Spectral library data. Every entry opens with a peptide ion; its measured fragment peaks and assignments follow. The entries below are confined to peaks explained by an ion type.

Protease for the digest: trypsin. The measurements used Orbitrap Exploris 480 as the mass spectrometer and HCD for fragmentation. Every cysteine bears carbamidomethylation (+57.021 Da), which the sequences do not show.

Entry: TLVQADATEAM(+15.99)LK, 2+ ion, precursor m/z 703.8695
101.071,154 = imm(Q)
129.102,292 = y1-H2O
147.112,162 = y1
187.144,767 = a2
215.139,999 = b2
314.206,183 = b3
708.359,180 = y6
779.396,188 = y7
894.423,420 = y8
901.461,192 = y9-CH4SO
965.458,782 = y9
1076.490,192 = y10-NH3
1093.517,439 = y10
1192.595,316 = y11
Certainty: 90%

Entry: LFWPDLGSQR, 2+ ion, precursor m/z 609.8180
120.081,258 = imm(F)
159.092,804 = imm(W)
175.119,66 = y1
233.164,240 = a2
261.159,162 = b2
386.700,91 = y7++
447.233,100 = b3
471.226,47 = y8-NH3++
479.739,104 = y8++
560.314,210 = y5
675.341,93 = y6
772.394,999 = b6
958.473,230 = y8
Certainty: 99%

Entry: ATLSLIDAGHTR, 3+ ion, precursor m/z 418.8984
145.097,398 = a2
155.082,999 = b2-H2O
173.094,414 = b2
175.119,766 = y1
207.112,241 = y3++
470.246,181 = y4
541.284,357 = y5
656.309,967 = y6
769.396,478 = y7
969.515,157 = y9
Certainty: 99%